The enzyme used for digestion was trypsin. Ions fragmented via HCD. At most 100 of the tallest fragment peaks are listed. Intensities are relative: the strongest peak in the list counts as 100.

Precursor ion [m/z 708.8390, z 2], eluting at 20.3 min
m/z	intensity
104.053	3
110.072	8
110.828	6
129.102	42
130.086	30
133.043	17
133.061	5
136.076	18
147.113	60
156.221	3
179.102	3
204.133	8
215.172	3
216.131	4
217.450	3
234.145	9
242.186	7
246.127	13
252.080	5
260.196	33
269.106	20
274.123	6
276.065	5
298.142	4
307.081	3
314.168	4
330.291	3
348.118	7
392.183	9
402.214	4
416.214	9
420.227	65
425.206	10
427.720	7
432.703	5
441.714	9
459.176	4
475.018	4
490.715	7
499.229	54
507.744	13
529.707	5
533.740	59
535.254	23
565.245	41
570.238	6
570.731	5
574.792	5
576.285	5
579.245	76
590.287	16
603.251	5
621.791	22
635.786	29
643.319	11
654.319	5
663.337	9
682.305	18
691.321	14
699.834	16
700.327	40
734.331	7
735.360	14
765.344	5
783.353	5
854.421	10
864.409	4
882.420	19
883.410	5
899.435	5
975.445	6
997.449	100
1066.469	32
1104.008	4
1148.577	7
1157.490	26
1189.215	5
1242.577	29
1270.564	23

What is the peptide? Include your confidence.
MHRQETVDC[Carbamidomethyl]LK
Confidence: confident, 99%

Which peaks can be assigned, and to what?
104.053 [M immonium], 110.072 [H immonium], 129.102 [y(1)-H2O], 130.086 [y(1)-NH3], 133.043 [C(cam) immonium], 147.113 [y(1)], 242.186 [y(2)-H2O], 246.127 [int C[Carbamidomethyl]L-CO], 260.196 [y(2)], 269.106 [b(2)], 274.123 [int C[Carbamidomethyl]L], 276.065 [int DC[Carbamidomethyl]], 392.183 [b(6)²⁺], 402.214 [y(3)-H2O], 420.227 [y(3)], 425.206 [b(3)], 432.703 [y(7)²⁺], 441.714 [b(7)²⁺], 490.715 [b(8)-NH3²⁺], 499.229 [b(8)²⁺], 535.254 [y(4)], 570.238 [b(9)-H2O²⁺], 570.731 [b(9)-NH3²⁺], 574.792 [y(9)²⁺], 579.245 [b(9)²⁺], 635.786 [b(10)²⁺], 643.319 [y(10)²⁺], 682.305 [b(5)], 699.834 [precursor-H2O²⁺], 700.327 [precursor-NH3²⁺], 735.360 [y(6)], 765.344 [b(6)-H2O], 783.353 [b(6)], 864.409 [y(7)], 882.420 [b(7)], 975.445 [y(8)-NH3], 997.449 [b(8)], 1148.577 [y(9)], 1157.490 [b(9)], 1242.577 [a(10)], 1270.564 [b(10)]

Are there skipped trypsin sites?
1, on the C-terminal side of R3.